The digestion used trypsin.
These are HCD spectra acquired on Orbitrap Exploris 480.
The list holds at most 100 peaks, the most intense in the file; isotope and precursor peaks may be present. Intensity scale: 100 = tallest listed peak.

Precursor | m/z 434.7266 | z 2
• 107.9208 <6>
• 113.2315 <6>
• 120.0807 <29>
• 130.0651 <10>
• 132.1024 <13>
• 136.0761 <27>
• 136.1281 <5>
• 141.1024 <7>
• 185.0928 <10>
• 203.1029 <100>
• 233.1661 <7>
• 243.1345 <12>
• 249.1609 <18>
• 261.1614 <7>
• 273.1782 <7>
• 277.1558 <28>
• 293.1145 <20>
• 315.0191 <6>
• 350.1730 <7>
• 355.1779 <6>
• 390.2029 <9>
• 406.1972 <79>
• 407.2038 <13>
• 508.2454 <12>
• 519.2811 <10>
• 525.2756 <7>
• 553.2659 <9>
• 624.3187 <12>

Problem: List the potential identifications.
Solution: {"IYELFPS": "good, 90%"}

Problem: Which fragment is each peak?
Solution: 120.08 imm. F | 136.08 imm. Y | 185.09 y(2)-H2O | 203.10 y(2) | 233.17 internal-LF-CO | 243.13 internal-EL | 249.16 a(2) | 261.16 internal-LF | 277.16 b(2) | 293.11 internal-YE | 350.17 y(3) | 390.20 internal-ELF | 406.20 b(3) | 407.20 b(3) M+1 | 519.28 b(4) | 553.27 internal-YELF

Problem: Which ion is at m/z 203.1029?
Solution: You are looking at y(2) at m/z 203.1029, which corresponds to the last 2 residues (PS), charge 1+.

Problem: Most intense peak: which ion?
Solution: The ion y(2) accounts for m/z 203.1029: the last 2 residues (PS), charge 1+.